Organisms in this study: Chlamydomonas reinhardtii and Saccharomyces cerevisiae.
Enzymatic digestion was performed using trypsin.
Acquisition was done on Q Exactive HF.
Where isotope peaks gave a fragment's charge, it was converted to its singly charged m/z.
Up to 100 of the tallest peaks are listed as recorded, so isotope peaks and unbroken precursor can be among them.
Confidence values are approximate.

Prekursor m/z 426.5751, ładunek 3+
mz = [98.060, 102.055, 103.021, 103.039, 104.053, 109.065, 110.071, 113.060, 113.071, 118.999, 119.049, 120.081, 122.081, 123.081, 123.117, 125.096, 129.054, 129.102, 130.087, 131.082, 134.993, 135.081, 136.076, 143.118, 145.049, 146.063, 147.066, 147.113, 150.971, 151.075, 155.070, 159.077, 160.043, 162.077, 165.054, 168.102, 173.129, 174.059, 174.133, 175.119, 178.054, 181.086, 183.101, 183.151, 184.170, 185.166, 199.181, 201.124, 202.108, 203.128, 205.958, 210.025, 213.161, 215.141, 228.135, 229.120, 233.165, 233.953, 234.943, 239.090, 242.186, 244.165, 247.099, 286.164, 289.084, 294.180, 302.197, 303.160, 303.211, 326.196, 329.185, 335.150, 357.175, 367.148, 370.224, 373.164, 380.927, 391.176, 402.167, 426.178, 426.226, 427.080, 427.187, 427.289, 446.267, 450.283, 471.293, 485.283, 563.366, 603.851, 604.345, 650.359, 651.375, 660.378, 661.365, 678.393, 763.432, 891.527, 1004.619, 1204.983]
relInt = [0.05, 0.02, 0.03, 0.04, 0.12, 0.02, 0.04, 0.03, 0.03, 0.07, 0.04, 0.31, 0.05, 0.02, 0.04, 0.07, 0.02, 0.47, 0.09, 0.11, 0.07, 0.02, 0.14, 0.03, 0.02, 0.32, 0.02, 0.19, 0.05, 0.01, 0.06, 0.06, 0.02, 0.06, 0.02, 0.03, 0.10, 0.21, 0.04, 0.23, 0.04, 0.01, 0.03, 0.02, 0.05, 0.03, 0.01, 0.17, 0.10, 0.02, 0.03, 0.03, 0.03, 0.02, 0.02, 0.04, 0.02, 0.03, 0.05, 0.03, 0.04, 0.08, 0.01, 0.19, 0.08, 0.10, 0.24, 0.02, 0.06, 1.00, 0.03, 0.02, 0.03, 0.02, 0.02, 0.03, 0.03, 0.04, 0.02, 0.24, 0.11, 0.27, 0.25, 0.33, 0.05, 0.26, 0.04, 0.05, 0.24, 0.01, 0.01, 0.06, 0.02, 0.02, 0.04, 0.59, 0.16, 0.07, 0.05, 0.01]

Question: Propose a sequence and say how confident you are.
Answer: {"ASDLKINELFK": "99%"}

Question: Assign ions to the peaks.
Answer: 102.055 -> immonium E, 120.081 -> immonium F, 129.102 -> y1-H2O, 130.087 -> y1-NH3, 131.082 -> a2, 147.113 -> y1, 159.077 -> b2, 294.180 -> y2, 446.267 -> y7^2, 603.851 -> y10^2, 650.359 -> y5, 763.432 -> y6, 891.527 -> y7, 1004.619 -> y8

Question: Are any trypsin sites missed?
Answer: 1; cleavage was missed after K5.

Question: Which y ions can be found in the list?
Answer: y1, y2, y5, y6, y7, y8 and y10.

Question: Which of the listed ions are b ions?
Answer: b2.

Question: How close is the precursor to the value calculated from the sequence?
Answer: Calc. m/z 426.5748, error +0.6 ppm.